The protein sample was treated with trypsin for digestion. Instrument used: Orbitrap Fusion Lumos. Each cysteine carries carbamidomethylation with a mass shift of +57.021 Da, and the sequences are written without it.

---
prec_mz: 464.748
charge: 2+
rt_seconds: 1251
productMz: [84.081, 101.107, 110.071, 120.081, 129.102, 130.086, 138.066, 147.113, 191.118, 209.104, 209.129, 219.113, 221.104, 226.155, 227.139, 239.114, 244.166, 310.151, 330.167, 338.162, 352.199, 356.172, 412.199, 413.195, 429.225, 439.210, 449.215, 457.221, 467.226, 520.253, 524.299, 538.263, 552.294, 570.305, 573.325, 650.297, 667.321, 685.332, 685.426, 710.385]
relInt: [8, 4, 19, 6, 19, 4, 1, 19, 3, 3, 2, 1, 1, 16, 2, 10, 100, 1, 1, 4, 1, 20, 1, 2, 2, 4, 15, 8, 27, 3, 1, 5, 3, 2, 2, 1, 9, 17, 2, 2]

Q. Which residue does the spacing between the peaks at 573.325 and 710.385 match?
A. Peak-to-peak difference 137.060; matches histidine (H), residue mass 137.059.

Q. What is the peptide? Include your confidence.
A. FAHTIDPK (prob. 0.99)

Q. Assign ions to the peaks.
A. y1 (147.11) | y2 (244.17) | y5 (573.33) | y6 (710.39) | b2 (219.11) | b3 (356.17) | b4 (457.22) | b5 (570.31) | b6 (685.33) | y1-H2O (129.10) | y1-NH3 (130.09) | y2-H2O (226.16) | y2-NH3 (227.14) | b3-H2O (338.16) | b4-H2O (439.21) | b5-H2O (552.29) | b6-H2O (667.32) | a2 (191.12) | a4 (429.23) | int AH (209.10) | int HT-H2O (221.10) | int HT (239.11) | int AHT (310.15) | int TID (330.17) | int HTI (352.20) | int HTID (467.23) | immonium K-NH3 (84.08) | immonium K (101.11) | immonium H (110.07) | immonium F (120.08)